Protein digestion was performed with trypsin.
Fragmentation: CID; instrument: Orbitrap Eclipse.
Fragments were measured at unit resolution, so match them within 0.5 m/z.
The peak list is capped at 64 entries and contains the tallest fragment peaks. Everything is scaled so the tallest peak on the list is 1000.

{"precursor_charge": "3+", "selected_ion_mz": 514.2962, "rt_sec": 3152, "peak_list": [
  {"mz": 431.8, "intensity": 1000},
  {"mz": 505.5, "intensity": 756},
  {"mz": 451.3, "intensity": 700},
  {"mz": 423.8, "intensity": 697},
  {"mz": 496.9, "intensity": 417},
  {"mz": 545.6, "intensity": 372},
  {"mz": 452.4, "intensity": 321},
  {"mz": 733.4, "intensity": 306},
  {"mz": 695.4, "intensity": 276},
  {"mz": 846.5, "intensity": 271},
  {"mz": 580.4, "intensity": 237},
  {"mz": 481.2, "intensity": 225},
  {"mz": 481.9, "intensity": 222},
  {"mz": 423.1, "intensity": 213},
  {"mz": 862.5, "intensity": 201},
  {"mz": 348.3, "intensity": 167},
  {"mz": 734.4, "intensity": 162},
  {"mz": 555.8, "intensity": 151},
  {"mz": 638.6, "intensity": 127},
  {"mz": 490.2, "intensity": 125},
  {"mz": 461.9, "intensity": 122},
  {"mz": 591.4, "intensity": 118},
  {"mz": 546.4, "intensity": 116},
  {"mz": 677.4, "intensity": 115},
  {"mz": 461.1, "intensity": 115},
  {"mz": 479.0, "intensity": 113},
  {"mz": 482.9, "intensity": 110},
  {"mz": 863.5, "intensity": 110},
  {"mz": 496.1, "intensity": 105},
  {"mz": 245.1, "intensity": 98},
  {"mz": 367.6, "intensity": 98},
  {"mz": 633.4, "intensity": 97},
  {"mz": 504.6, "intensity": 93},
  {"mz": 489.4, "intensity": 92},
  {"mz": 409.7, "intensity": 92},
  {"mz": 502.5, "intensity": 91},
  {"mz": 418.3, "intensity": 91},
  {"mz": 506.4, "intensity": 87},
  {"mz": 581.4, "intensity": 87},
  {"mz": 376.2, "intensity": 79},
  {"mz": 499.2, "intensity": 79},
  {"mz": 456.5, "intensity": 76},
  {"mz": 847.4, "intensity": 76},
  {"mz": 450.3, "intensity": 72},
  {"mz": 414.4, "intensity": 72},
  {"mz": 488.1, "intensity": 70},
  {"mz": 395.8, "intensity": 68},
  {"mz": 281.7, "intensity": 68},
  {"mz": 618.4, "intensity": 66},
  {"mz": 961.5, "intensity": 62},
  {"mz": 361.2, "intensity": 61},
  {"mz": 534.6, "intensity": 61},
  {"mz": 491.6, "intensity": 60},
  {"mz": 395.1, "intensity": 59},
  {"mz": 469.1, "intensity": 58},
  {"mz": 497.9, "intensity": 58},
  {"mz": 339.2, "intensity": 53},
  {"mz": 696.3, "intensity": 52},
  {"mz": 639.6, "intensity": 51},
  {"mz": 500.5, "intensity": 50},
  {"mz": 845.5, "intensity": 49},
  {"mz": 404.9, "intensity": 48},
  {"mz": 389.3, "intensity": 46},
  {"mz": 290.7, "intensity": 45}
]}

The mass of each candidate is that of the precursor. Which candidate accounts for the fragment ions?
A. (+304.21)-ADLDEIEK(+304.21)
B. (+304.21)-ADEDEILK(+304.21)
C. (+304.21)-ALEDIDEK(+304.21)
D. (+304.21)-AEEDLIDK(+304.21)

The answer is (+304.21)-ALEDIDEK(+304.21), option C.

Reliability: confident
Labelled peaks: y2 2+ 290.7, a1 or y3 2+ 348.3, b1 376.2, y4-H2O 2+ 395.8, y4 2+ 404.9, b5 2+ 423.8, y1 451.3, b6 2+ 481.2, b2 489.4, b7 2+ 545.6, y2 580.4, y2 13C 581.4, b3 618.4, y3-H2O 677.4, y3 695.4, y3 13C 696.3, b4 733.4, b4 13C 734.4, b5 846.5, b5 13C 847.4, b6 961.5